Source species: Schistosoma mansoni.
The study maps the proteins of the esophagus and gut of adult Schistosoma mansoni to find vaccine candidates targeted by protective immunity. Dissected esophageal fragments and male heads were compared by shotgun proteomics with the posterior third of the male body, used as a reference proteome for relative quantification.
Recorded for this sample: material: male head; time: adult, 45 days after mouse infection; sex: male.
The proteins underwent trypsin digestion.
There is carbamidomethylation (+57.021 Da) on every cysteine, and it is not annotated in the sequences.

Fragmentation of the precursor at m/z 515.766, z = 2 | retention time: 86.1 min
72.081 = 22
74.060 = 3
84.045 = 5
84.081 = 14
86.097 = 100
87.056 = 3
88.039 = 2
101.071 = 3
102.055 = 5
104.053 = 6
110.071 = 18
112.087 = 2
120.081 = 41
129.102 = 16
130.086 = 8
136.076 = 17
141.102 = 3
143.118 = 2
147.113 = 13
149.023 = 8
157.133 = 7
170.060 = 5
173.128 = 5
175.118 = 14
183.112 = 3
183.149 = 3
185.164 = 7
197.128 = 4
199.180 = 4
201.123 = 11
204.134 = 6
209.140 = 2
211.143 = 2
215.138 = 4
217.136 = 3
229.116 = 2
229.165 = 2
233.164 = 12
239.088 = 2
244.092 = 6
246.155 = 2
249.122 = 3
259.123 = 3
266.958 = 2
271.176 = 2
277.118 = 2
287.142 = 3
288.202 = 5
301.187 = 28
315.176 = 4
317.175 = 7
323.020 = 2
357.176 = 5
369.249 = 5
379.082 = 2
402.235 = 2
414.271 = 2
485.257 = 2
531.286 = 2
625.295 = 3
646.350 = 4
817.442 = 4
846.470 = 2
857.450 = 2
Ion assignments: 72.08 -> V immonium | 74.06 -> T immonium | 84.08 -> K-NH3 immonium | 86.10 -> L/I immonium | 88.04 -> D immonium | 104.05 -> M immonium | 129.10 -> y1-H2O | 130.09 -> y1-NH3 | 147.11 -> y1 | 204.13 -> y2 | 244.09 -> internal ADG | 287.14 -> b2 | 301.19 -> y3 | 357.18 -> internal LADG | 402.24 -> y4
Candidate: (+42.01)-MLADGVTPGK, 0.99
Mods: acetylation on the N-terminus
Formula: C44H75N11O15S
Monoisotopic mass: 1029.5165 Da
Share of listed intensity explained: 48%
Backbone bonds with an ion: 5 of 9
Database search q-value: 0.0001
Protein match: Reticulon-like protein (A0A3Q0KD50)
Protein's organism: Schistosoma mansoni
Measured neutral mass: 1029.517 Da
Order not shown by the fragments: M1-L2, A3-V6